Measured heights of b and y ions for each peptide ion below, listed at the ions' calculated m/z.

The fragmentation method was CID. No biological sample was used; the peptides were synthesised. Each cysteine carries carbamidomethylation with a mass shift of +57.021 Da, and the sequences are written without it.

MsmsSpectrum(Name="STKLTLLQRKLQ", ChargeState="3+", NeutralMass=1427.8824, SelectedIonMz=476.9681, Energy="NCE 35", peaks={147.08: (3, "y1"), 189.09: (4, "b2"), 194.63: (1, "y3^2"), 260.16: (2, "y2"), 317.18: (2, "b3"), 336.71: (1, "y5^2"), 379.24: (2, "b7^2"), 388.26: (5, "y3"), 393.25: (6, "y6^2"), 430.27: (8, "b4"), 443.27: (4, "b8^2"), 449.80: (12, "y7^2"), 500.32: (38, "y8^2"), 521.32: (4, "b9^2"), 531.31: (3, "b5"), 544.36: (3, "y4"), 556.86: (73, "y9^2"), 585.37: (11, "b10^2"), 620.91: (100, "y10^2"), 641.91: (30, "b11^2"), 644.40: (15, "b6"), 671.43: (35, "y11^2"), 672.42: (7, "y5"), 757.48: (1, "b7"), 785.50: (3, "y6"), 898.58: (1, "y7")})

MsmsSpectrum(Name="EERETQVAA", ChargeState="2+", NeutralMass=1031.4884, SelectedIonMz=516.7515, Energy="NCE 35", peaks={161.09: (5, "y2"), 260.16: (3, "y3"), 387.17: (4, "b6^2"), 388.22: (2, "y4"), 415.19: (2, "b3"), 436.71: (15, "b7^2"), 472.23: (100, "b8^2"), 489.27: (1, "y5"), 773.34: (7, "b6"), 774.41: (3, "y7"), 872.41: (18, "b7")})

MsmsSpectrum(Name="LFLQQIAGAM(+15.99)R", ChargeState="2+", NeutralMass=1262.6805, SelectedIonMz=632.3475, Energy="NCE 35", peaks={261.16: (19, "b2"), 322.15: (9, "y2"), 374.24: (11, "b3"), 393.19: (10, "y3"), 445.73: (6, "y8^2"), 450.21: (99, "y4"), 502.30: (45, "b4"), 521.25: (100, "y5"), 575.81: (6, "y10^2"), 743.45: (40, "b6"), 762.39: (45, "y7"), 814.48: (49, "b7"), 871.50: (6, "b8"), 890.45: (26, "y8"), 942.54: (11, "b9"), 1003.54: (17, "y9"), 1089.58: (6, "b10")})

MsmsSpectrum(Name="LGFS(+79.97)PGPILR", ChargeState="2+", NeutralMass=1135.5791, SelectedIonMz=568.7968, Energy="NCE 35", peaks={171.11: (1, "b2"), 175.12: (5, "y1"), 288.20: (10, "y2"), 318.18: (3, "b3"), 326.71: (2, "y6^2"), 401.29: (1, "y3"), 410.21: (2, "y7^2"), 483.74: (22, "y8^2"), 485.18: (20, "b4"), 498.34: (13, "y4"), 512.25: (10, "y9^2"), 555.36: (12, "y5"), 639.25: (2, "b6"), 652.41: (100, "y6"), 819.41: (12, "y7"), 849.39: (1, "b8"), 962.47: (2, "b9"), 966.48: (2, "y8"), 1023.50: (3, "y9")})

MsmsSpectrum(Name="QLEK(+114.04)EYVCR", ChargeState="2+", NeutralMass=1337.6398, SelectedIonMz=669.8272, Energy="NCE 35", peaks={242.15: (9, "b2"), 299.14: (2, "y4^2"), 335.15: (40, "y2"), 363.67: (5, "y5^2"), 371.19: (6, "b3"), 371.69: (10, "b5^2"), 434.22: (45, "y3"), 453.22: (4, "b6^2"), 484.73: (29, "y6^2"), 502.76: (4, "b7^2"), 549.26: (14, "y7^2"), 582.77: (6, "b8^2"), 597.28: (48, "y4"), 605.80: (21, "y8^2"), 613.33: (100, "b4"), 726.32: (48, "y5"), 742.37: (3, "b5"), 905.44: (4, "b6"), 968.46: (17, "y6"), 1004.50: (5, "b7"), 1097.50: (22, "y7"), 1164.54: (13, "b8"), 1210.59: (3, "y8")})